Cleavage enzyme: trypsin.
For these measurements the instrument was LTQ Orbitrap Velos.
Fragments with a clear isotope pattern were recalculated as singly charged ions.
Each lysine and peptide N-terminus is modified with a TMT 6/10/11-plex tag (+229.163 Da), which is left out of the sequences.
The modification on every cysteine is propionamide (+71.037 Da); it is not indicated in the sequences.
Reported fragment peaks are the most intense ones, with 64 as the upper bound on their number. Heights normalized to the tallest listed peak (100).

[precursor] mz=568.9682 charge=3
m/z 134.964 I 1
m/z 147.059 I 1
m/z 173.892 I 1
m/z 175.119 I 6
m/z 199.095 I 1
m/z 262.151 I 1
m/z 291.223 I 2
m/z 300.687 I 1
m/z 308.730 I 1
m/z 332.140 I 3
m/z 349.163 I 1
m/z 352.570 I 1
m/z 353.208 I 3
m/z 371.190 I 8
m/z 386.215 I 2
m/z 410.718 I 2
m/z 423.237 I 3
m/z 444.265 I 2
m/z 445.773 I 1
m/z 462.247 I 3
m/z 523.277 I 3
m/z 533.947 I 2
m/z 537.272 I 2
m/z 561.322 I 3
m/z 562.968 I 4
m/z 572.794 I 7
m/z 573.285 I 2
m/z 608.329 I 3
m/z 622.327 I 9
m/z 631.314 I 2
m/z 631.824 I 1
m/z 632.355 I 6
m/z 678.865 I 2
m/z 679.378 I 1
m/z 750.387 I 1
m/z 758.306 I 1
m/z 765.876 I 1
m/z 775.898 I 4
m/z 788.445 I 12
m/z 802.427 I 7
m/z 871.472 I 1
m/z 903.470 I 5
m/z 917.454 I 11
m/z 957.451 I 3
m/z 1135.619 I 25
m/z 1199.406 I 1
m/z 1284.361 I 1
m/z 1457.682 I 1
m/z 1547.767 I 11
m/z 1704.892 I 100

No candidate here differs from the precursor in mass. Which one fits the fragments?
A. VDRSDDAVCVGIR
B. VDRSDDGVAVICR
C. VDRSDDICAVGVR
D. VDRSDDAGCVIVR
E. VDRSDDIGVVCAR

B
How many b and y ions does each candidate match? 8 for A, 16 for B, 8 for C, 8 for D and 8 for E.

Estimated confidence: very high, 99%
Labelled peaks: y1 (175.119), b3(2+) (300.687), y2-NH3 (332.140), y2 (349.163), y7-NH3(2+) (386.215), b2 (444.265), y3 (462.247), b8(2+) (537.272), y4 (561.322), p-H2O(3+) (562.968), b9(2+) (572.794), b10(2+) (622.327), y11(2+) (631.314), y5 (632.355), b11(2+) (678.865), y7 (788.445), b5 (802.427), y8 (903.470), b6 (917.454), b7-NH3 (957.451), p (1704.892)